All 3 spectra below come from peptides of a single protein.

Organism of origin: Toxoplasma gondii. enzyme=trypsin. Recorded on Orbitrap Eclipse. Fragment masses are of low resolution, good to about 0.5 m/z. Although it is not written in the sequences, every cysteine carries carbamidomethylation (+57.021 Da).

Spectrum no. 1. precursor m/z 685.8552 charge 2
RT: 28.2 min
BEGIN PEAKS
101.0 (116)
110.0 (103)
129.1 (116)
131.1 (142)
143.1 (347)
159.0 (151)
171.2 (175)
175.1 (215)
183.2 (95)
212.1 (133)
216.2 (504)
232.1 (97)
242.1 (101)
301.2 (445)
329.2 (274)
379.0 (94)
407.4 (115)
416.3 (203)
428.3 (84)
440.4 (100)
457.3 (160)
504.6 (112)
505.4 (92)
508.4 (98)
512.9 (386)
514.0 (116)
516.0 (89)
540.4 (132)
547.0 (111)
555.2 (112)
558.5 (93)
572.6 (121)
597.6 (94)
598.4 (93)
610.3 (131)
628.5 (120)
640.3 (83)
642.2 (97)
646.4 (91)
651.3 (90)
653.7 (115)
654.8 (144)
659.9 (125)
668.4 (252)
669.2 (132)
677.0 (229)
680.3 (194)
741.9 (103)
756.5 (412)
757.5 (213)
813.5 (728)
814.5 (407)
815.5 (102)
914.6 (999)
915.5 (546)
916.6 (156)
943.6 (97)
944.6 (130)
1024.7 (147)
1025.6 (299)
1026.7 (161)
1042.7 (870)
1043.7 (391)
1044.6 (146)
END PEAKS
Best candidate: SAGIQTGPNEGALR
Match confidence: 99%
Fragment ions: 131.1 (a2), 159.0 (b2), 175.1 (y1), 216.2 (b3), 301.2 (a4), 329.2 (b4), 379.0 (y7++), 407.4 (y8++), 416.3 (y4), 440.4 (b5-NH3), 457.3 (b5), 540.4 (b6-H2O), 558.5 (b6), 677.0 (precursor-H2O++), 756.5 (y7), 757.5 (y7 isotope), 813.5 (y8), 814.5 (y8 isotope), 914.6 (y9), 915.5 (y9 isotope), 1042.7 (y10), 1043.7 (y10 isotope)

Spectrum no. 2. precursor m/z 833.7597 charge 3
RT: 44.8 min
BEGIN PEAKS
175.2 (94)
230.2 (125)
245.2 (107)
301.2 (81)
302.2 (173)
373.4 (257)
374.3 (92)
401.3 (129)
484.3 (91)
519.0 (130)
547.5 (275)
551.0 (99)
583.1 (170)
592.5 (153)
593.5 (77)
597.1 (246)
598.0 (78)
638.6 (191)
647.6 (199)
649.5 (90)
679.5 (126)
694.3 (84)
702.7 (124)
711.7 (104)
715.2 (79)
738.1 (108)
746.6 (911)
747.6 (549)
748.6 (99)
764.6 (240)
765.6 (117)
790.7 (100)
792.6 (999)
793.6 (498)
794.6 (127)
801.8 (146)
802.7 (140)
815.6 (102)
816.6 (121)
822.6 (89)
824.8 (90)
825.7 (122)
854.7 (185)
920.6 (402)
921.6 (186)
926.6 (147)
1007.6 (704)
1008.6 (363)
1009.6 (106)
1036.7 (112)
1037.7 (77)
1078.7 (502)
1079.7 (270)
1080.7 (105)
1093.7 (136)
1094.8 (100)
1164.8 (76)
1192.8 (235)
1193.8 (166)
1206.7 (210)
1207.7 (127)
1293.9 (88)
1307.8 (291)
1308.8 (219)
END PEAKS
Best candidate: RPPAAVSLPM(ox)GVTQASSSPSSASAAR
Match confidence: 99%
Fragment ions: 175.2 (y1), 519.0 (b10++), 547.5 (b11++), 592.5 (b6), 593.5 (b6 isotope), 597.1 (b12++), 638.6 (b13-H2O++), 647.6 (b13++), 649.5 (y7), 679.5 (b7), 702.7 (b14-H2O++), 711.7 (b14++), 738.1 (b15-H2O++), 746.6 (y8), 747.6 (y8 isotope), 764.6 (a8), 790.7 (b16++), 792.6 (b8), 793.6 (b8 isotope), 816.6 (y9-NH3), 854.7 (y18++), 920.6 (y10), 921.6 (y10 isotope), 1007.6 (y11), 1008.6 (y11 isotope), 1036.7 (b10), 1037.7 (b10 isotope), 1078.7 (y12), 1079.7 (y12 isotope), 1093.7 (b11), 1094.8 (b11 isotope), 1164.8 (a12), 1192.8 (b12), 1193.8 (b12 isotope), 1206.7 (y13), 1207.7 (y13 isotope), 1293.9 (b13), 1307.8 (y14), 1308.8 (y14 isotope)

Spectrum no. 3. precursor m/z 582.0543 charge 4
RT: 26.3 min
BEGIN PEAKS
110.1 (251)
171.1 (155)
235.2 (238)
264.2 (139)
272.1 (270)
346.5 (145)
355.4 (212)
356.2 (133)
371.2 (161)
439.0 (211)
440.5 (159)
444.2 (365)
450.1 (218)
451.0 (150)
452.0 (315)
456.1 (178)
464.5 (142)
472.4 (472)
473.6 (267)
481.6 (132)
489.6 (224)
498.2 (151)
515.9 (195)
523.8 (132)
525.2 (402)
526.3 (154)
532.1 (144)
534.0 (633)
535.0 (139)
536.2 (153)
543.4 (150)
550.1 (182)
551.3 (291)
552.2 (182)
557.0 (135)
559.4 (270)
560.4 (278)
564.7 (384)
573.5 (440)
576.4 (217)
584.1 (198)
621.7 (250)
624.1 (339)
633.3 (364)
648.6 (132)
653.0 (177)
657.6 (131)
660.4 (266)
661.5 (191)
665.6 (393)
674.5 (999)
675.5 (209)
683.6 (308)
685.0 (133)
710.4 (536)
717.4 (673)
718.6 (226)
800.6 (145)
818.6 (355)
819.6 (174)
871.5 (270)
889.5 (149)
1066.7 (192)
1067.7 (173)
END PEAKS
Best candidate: HPPLHQPSTAPTTAATGTSTVPR
Match confidence: 99%
Fragment ions: 110.1 (imm(H)), 235.2 (b2), 272.1 (y2), 371.2 (y3), 472.4 (y4), 534.0 (b10++), 559.4 (y5), 624.1 (b12-H2O++), 660.4 (y6), 665.6 (y20+++ or y14++), 674.5 (b13-H2O++), 683.6 (b13++), 710.4 (b6), 717.4 (y7), 718.6 (y7 isotope), 818.6 (y8), 819.6 (y8 isotope), 871.5 (y9-H2O), 889.5 (y9), 1066.7 (b10)

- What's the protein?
  Transmembrane protein (TGME49_294980, A0A125YGY3).

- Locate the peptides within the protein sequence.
  HPPLHQPSTAPTTAATGTSTVPR (121-143), RPPAAVSLPMGVTQASSSPSSASAAR (174-199), SAGIQTGPNEGALR (210-223).

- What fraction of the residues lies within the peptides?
  Covered residues: 63/270 (23%).